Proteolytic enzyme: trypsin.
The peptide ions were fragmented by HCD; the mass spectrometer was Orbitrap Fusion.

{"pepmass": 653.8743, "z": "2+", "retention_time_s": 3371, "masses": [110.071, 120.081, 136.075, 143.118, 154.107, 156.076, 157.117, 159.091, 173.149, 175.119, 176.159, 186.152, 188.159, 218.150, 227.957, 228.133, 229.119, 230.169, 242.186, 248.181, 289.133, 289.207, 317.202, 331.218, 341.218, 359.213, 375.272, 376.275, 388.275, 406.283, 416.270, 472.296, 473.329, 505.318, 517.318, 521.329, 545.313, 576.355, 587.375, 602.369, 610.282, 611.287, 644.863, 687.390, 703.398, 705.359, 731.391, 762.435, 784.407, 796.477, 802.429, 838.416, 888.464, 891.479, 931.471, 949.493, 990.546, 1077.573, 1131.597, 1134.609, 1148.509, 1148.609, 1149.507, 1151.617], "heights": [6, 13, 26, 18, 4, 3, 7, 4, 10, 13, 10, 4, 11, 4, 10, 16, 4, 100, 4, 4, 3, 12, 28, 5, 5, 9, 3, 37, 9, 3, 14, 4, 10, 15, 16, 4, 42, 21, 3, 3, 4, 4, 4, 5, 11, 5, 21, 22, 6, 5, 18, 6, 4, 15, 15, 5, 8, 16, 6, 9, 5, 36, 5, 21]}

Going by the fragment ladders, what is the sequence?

Given a precursor m/z of 653.8743 and a charge of 2+, the neutral mass equals 1305.734 Da.

y ladder, read from the C-terminal end, beginning with water plus a proton (19.018):
y1 376.275: +357.257 = K(+229.16)
y2 505.318: +129.043 = E
y3 576.355: +71.037 = A
y4 762.435: +186.080 = W
y5 891.479: +129.044 = E
y6 990.546: +99.067 = V
Subtract the last y ion from the whole peptide (MH+): 316.20 = S with the terminal +229.16

b ions: N-terminus first, starting mass one proton (1.007):
b1 317.202: +316.195 = S with the terminal +229.16
b2 416.270: +99.068 = V
b3 545.313: +129.043 = E
b4 731.391: +186.078 = W
b5 802.429: +71.038 = A
b6 931.471: +129.042 = E
What is left from the last b ion to MH+ less water: 357.26 = K(+229.16)

Match: (tmt)-SVEWAEK(tmt), calculated mass 1305.733 Da.

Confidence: firm
What each peak is: 230.169 intact tag; 545.313 b3; 376.275 y1; 317.202 b1; 762.435 y4; 731.391 b4; 576.355 y3; 802.429 b5; 517.318 a3; 505.318 y2; 891.479 y5; 931.471 b6; 416.270 b2; 289.207 a1; 703.398 a4; 388.275 a2; 990.546 y6; 159.091 W immonium; 644.863 parent-H2O++